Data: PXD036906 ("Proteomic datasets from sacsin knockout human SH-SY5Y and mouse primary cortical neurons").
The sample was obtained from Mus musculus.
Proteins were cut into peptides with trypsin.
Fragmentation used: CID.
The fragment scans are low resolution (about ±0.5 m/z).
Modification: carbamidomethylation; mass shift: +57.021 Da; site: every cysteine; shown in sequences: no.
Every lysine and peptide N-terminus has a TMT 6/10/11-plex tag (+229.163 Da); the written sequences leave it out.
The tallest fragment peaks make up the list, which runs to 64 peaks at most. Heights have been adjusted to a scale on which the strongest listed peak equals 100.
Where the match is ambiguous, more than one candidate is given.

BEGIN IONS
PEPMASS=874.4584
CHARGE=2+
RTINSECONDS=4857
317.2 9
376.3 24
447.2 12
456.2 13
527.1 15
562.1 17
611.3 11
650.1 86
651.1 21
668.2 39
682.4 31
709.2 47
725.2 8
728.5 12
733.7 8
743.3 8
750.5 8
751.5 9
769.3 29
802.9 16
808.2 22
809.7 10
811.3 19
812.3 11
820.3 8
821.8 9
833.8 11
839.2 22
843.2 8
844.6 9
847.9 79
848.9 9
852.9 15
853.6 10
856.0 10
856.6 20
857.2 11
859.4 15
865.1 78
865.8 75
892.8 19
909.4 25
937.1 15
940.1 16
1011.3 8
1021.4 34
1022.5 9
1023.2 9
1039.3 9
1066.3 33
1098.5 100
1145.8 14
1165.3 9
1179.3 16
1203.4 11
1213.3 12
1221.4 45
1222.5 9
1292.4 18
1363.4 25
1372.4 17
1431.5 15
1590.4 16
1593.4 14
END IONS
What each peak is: y4 (456.2) | y6 +LL (682.4) | y7 +E (811.3) | y8 +E (940.1) | y9 +A (1011.3) | y10 +S (1098.5) | y11 +D (1213.3) | y13 +SM (1431.5) | b1 +S (317.2) | b4 +SMD (650.1) | b6 +SA (808.2) | b7 +E (937.1) | b8 +E (1066.3) | b9 +L (1179.3) | b10 +L (1292.4) | b11 +A (1363.4) | a5 (709.2) | prec-H2O++ (865.1) | b4 iso1 (651.1) | y7 iso1 (812.3)
Candidate sequences:
- SSMDSAEELLAPLR [near certain, 99%]
Calculated mass: 1746.9025 Da; Matched intensity: 43%; Bond coverage: 10 of 13; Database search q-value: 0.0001; Observed mass: 1746.902 Da